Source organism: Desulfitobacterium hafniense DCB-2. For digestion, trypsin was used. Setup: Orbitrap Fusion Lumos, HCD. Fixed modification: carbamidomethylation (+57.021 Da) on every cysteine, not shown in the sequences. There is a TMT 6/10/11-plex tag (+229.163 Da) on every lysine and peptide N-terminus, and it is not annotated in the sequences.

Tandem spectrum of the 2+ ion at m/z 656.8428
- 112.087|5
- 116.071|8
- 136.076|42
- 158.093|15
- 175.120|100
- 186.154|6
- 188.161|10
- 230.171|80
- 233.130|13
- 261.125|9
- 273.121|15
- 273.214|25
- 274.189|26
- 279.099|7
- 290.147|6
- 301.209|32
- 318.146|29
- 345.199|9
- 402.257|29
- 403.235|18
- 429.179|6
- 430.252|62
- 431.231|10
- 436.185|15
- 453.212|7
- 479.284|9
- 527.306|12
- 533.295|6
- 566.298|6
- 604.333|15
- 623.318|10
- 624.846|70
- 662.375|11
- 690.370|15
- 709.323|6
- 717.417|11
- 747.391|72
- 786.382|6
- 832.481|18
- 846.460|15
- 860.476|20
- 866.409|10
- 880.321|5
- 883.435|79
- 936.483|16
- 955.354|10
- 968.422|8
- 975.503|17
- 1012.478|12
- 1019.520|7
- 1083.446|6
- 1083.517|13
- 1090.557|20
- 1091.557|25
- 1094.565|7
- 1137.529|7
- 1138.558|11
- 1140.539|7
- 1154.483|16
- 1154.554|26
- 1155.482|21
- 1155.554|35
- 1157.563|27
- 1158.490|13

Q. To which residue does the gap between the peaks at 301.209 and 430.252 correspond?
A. The spacing comes out at 129.043. That corresponds to glutamate (E), residue mass 129.043.

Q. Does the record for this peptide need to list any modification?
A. Modifications to report: none.

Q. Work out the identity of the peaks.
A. {"y1 +R": 175.12, "y2 +D": 290.15, "y3 +Y": 453.21, "y4 +I": 566.30, "y5 +G": 623.32, "y6 +Y": 786.38, "y7 +P": 883.44, "y8 +E": 1012.48, "b1 +A": 301.21, "b2 +E": 430.25, "b3 +P": 527.31, "b4 +Y": 690.37, "b5 +G": 747.39, "b6 +I": 860.48, "b8 +YD": 1138.56, "y1-NH3": 158.09, "y2-NH3": 273.12, "y3-NH3": 436.19, "y7-NH3": 866.41, "a1": 273.21, "a2": 402.26, "a4": 662.38, "a6": 832.48, "int(PY-CO)": 233.13, "int(PY)": 261.13, "int(YD)": 279.10, "int(PYG)": 318.15, "int(PYGI)": 431.23, "int(PYGIYD)": 709.32, "Imm-R-NH3": 112.09, "Imm-Y": 136.08, "whole tag": 230.17}

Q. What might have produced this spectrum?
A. AEPYGIYDR
Conf.: very high, 99%
Close rivals: none close

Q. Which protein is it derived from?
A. NADH-quinone oxidoreductase subunit D (nuoD, Q24UB8), residues 237 to 245.

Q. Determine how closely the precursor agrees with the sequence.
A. +3.7 ppm, based on a calculated m/z of 656.8404.